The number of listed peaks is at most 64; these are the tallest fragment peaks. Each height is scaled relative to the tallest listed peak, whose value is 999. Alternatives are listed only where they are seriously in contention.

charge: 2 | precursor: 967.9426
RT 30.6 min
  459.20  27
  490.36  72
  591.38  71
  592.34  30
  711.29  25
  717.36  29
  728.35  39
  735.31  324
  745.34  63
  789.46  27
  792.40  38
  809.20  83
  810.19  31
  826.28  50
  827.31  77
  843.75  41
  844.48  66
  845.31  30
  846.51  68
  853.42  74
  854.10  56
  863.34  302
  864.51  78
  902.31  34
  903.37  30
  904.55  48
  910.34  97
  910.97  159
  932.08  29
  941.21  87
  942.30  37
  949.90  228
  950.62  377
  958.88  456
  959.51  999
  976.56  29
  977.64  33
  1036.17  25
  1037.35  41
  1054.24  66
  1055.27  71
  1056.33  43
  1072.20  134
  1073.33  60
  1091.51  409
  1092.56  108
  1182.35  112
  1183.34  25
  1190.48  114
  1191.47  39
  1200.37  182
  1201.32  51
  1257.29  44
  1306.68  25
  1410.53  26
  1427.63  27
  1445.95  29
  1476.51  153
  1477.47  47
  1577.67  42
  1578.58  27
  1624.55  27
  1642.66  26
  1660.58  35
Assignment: N[Deamidated]NQTGNDVDIQGSTSQQK
Match probability: 75%
Competing matches: NN[Deamidated]QTGNDVDIQGSTSQQK [20%]
Source protein: Glucose-6-phosphate isomerase (pgi, A0A1M5WR47)
Position in protein: 410-427
Precursor neutral mass: 1933.871 Da
Peak assignments, taking the likeliest candidate:
b4: 459.20
y4: 490.36
y5: 591.38
y5 iso1: 592.34
b7-NH3: 728.35
y7: 735.31
b7: 745.34
y15^2: 789.46
b8-H2O: 826.28
b8-NH3: 827.31
y16^2: 853.42
y8: 863.34
y8 iso1: 864.51
y17^2: 910.34
b9-H2O: 941.21
parent-H2O^2: 958.88
y9: 976.56
b10-H2O: 1054.24
b10-NH3: 1055.27
b10-NH3 iso1: 1056.33
b10: 1072.20
y10: 1091.51
y10 iso1: 1092.56
b11-H2O: 1182.35
y11: 1190.48
y11 iso1: 1191.47
b11: 1200.37
b11 iso1: 1201.32
b12: 1257.29
b14-H2O: 1427.63
y14: 1476.51
y14 iso1: 1477.47
y15: 1577.67
y15 iso1: 1578.58
b16-H2O: 1642.66
b16: 1660.58

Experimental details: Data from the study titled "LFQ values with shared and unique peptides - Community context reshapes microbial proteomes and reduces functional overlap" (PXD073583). The sample: medium: YCFA medium. Cleavage enzyme: trypsin. The experiment used CID for fragmentation. Fragments were measured at unit resolution, so match them within 0.5 m/z.